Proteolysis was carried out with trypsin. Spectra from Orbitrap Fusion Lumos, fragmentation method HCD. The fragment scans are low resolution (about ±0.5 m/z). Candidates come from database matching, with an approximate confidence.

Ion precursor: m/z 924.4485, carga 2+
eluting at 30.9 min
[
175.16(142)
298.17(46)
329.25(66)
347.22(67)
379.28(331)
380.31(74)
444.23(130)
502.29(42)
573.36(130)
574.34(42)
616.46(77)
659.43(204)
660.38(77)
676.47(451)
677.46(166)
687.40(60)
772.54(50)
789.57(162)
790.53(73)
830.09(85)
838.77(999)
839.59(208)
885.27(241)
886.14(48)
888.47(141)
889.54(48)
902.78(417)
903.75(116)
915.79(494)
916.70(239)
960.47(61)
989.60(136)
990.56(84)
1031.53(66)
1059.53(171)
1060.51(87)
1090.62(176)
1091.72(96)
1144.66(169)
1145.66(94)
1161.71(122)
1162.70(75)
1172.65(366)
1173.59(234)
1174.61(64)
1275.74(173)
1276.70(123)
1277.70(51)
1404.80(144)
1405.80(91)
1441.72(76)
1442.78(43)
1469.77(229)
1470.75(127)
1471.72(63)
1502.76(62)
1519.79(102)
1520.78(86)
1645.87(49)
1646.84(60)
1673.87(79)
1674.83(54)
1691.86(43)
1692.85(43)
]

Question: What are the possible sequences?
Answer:
1. GDRDENATTVIPAEGFR | confident, 99%

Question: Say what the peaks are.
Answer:
y_1 175.16
y_3 379.28
y_6 676.47
y_7 789.57
y_8 888.47
y_9 989.60
y_10 1090.62
y_11 1161.71
y_12 1275.74
y_13 1404.80
y_14 1519.79
y_15(2+) 838.77
b_3 329.25
b_4 444.23
b_5 573.36
b_6 687.40
b_9 960.47
b_10 1059.53
b_11 1172.65
b_14 1469.77
b_16 1673.87
y_7-NH3 772.54
y_14-NH3 1502.76
a_10 1031.53
a_14 1441.72
a_16 1645.87
y_6-NH3 or a_6 659.43
y_11-NH3 or a_11 1144.66
precursor-H2O(2+) 915.79
y_3 13C 380.31
b_5 13C 574.34
y_6 13C 677.46
y_7 13C 790.53
y_8 13C 889.54
y_9 13C 990.56
b_10 13C 1060.51
y_10 13C 1091.72
y_11 13C 1162.70
b_11 13C 1173.59
y_12 13C 1276.70
y_13 13C 1405.80
b_14 13C 1470.75
y_14 13C 1520.78
b_16 13C 1674.83

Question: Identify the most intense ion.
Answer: For m/z 838.77, the assignment is y_15(2+): the last 15 residues (RDENATTVIPAEGFR), charge 2+.

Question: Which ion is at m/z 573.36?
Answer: Identity of m/z 573.36: b_5 - the first 5 residues (GDRDE), charge 1+.

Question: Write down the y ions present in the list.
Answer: y1, y3, y6, y7, y8, y9, y10, y11, y12, y13, y14 and y15.

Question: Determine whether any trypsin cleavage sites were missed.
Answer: 1 (after R3).